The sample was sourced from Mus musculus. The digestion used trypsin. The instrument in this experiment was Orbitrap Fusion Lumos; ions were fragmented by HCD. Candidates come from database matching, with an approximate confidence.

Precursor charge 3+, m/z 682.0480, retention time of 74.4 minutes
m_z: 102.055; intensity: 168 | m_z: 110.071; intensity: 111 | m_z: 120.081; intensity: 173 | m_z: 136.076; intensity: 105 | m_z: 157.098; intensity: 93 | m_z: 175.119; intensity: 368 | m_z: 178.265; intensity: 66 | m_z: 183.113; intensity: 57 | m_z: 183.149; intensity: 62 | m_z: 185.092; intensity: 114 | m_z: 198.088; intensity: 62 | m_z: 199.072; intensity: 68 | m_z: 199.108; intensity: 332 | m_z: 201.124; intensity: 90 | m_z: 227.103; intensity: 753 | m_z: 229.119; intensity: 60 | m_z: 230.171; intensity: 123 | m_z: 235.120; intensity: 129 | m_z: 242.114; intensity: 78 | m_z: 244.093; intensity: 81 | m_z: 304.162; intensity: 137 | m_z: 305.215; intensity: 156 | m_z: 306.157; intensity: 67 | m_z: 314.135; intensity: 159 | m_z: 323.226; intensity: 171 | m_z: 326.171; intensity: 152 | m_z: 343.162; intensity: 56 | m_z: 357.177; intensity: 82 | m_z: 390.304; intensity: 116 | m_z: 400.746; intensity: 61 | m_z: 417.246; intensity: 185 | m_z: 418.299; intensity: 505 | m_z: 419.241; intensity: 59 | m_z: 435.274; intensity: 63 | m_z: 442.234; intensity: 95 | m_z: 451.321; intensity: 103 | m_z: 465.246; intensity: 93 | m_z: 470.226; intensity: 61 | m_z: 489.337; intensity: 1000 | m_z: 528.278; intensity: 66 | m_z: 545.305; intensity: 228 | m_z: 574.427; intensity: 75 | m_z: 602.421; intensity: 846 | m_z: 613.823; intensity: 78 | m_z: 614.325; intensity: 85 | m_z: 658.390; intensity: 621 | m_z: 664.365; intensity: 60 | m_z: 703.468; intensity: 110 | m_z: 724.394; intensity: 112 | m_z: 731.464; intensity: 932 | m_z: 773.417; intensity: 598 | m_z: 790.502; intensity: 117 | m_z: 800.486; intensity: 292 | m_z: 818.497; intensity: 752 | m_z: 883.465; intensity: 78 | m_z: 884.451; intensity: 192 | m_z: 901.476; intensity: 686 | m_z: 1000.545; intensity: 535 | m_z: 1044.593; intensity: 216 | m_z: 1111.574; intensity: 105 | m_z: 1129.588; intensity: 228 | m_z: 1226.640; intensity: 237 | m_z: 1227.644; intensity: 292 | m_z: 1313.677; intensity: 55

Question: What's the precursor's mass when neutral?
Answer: It comes to 2043.122 Da, via (m/z − 1.00728) × 3.

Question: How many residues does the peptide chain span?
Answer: 15 residues.

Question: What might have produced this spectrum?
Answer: [TMTpro]-LALESPEVQDLQLER
Confidence: confident
Could also be: none

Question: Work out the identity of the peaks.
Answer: 489.337 b2; 731.464 b4; 602.421 b3; 227.103 internal-PE; 818.497 b5; 901.476 y7; 658.390 y5; 773.417 y6; 1000.545 y8; 418.299 b1; 175.119 y1; 199.108 internal-PE-CO; 1227.644 y10 13C; 800.486 b5-H2O; 1226.640 y10; 545.305 y4; 1129.588 y9; 1044.593 b7; 884.451 y7-NH3; 417.246 y3; 102.055 E immonium; 314.135 internal-ESP; 305.215 whole tag; 326.171 internal-PEV; 304.162 y2; 790.502 a5; 390.304 a1; 185.092 internal-SP; 703.468 a4; 1111.574 y9-H2O; 442.234 y7-H2O^2; 157.098 internal-SP-CO; 201.124 internal-EV-CO; 614.325 y10^2 13C; 357.177 internal-EVQ; 244.093 internal-QD; 613.823 y10^2; 883.465 y7-H2O; 574.427 a3; 528.278 y4-NH3; 229.119 internal-EV; 343.162 internal-VQD; 1313.677 y11

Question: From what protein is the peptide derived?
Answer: Vacuolar protein sorting-associated protein 37C (Vps37c, Q8R105), residues 25 to 39.